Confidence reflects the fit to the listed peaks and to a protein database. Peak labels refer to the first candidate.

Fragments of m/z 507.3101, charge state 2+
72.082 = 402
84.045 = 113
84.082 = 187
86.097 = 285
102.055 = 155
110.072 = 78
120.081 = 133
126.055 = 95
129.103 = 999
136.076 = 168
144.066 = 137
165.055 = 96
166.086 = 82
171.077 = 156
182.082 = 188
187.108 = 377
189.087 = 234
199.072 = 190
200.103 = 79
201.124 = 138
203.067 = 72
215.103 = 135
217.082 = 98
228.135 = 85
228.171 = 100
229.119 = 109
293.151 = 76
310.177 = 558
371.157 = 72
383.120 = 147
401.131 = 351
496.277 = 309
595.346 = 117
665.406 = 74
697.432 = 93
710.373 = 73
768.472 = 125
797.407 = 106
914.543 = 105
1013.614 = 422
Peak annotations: 72.082 (Imm-V); 84.045 (Imm-Q-17); 84.082 (Imm-K-17); 187.108 (a2); 215.103 (b2); 228.135 (y2-18); 229.119 (y2-17); 697.432 (b6); 768.472 (b7); 1013.614 (precursor)
Proposed sequence: DVVRKVAQV
Assignment confidence: 0.90
Theoretical neutral mass: 1012.6029 Da
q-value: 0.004
From protein: Glypican-1 (GPC1, P35052)
Protein positions: 232-240

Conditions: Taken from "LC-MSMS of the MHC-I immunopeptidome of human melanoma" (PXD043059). Species of origin: Homo sapiens. Conditions of this sample: extract: MHC class I immunoprecipitated peptides. No protease step here; the peptides were measured undigested. The measurements were made on orbitrap.